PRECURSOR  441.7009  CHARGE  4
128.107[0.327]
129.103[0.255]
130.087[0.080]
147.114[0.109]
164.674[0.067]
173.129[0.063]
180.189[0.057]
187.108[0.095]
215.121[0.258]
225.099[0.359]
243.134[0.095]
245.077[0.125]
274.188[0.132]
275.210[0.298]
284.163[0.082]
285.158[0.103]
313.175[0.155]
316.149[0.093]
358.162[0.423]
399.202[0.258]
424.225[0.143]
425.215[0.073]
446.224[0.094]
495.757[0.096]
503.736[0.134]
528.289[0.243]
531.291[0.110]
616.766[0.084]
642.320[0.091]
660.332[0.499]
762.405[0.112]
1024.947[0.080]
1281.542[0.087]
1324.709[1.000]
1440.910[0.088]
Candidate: IEDVGEDDEEDKDKK (strong)
Precursor mass error: +0.0 ppm
Bonds covered: 7 of 14
Taxon: Trichoplusia ni
Order taken from the database: I1-E2, V4-D7, E10-D13
Annotated peaks:
128.107[0.327] ?
129.103[0.255] y1-H2O
130.087[0.080] y1-NH3
147.114[0.109] y1
164.674[0.067] ?
173.129[0.063] ?
180.189[0.057] ?
187.108[0.095] y3-NH3++
215.121[0.258] ?
225.099[0.359] ?
243.134[0.095] b2
245.077[0.125] ?
274.188[0.132] ?
275.210[0.298] y2
284.163[0.082] ?
285.158[0.103] ?
313.175[0.155] ?
316.149[0.093] ?
358.162[0.423] b3
399.202[0.258] ?
424.225[0.143] ?
425.215[0.073] ?
446.224[0.094] y7++
495.757[0.096] ?
503.736[0.134] y8++
528.289[0.243] ?
531.291[0.110] ?
616.766[0.084] y10-H2O++
642.320[0.091] ?
660.332[0.499] ?
762.405[0.112] y6
1024.947[0.080] ?
1281.542[0.087] ?
1324.709[1.000] ?
1440.910[0.088] ?

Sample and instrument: Organisms in this study: Spodoptera frugiperda and Trichoplusia ni. Experimental condition: strain: High Five; material: cells; extract: tryptic peptides, high pH reversed-phase prefractionated; method: MaxQuant Andromeda peak list, HCD FTMS. The digestion used trypsin. Fragments with a clear isotope pattern were recalculated as singly charged ions.